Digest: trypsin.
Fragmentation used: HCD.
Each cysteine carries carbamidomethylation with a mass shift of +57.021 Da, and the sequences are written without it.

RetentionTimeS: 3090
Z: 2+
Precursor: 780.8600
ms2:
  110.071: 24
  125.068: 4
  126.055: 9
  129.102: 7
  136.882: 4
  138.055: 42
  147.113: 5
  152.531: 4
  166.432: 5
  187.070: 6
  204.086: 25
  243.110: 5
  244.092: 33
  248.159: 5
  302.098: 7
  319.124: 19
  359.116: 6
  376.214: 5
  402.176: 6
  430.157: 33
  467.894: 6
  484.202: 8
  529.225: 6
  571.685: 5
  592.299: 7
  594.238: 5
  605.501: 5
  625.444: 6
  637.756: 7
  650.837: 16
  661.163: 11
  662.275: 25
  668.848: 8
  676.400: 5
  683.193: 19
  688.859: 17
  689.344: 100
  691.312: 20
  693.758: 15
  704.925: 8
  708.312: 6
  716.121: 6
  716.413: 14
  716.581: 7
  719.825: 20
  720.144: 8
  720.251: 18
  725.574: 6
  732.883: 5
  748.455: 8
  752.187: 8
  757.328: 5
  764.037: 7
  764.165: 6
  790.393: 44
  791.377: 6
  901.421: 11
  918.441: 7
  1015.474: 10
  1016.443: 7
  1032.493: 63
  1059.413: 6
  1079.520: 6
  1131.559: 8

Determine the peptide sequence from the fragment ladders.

Given a precursor m/z of 780.8600 and a charge of 2+, the neutral mass equals 1559.705 Da.

y series from the C-terminal end, starting value H2O + H+ (19.018):
y1 147.113: +128.095 = K
y2 248.159: +101.046 = T
y3 376.214: +128.055 = Q
y5 592.299: +216.085 = a mass that would fit D + T, or E + S
y6 689.344: +97.045 = P
y7 790.393: +101.049 = T
y8 918.441: +128.048 = Q
y9 1032.493: +114.052 = N
y10 1131.559: +99.066 = V
Going from the last y ion to the whole peptide (MH+): 429.15 = an unread stretch

Starting from a proton (1.007), the b series reads from the N-terminus:
b ion 187.070: +186.063 = a mass that would fit W, or A + D, or E + G
b ion 302.098: +115.028 = D
b ion 430.157: +128.059 = Q
b ion 529.225: +99.068 = V

The steps fix [186.063 Da]DQVNQTP[216.085 Da]QTK, where a mass stands for residues that they leave open.

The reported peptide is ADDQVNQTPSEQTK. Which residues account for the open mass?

186.063 = AD (calculated 186.064)
216.085 = SE (calculated 216.075)
The peptide's calculated mass is 1559.706 Da.

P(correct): 99%
Peak annotations:
129.102 y1-H2O
147.113 y1
187.070 b2
248.159 y2
302.098 b3
376.214 y3
430.157 b4
529.225 b5
592.299 y5
689.344 y6
790.393 y7
901.421 y8-NH3
918.441 y8
1015.474 y9-NH3
1032.493 y9
1131.559 y10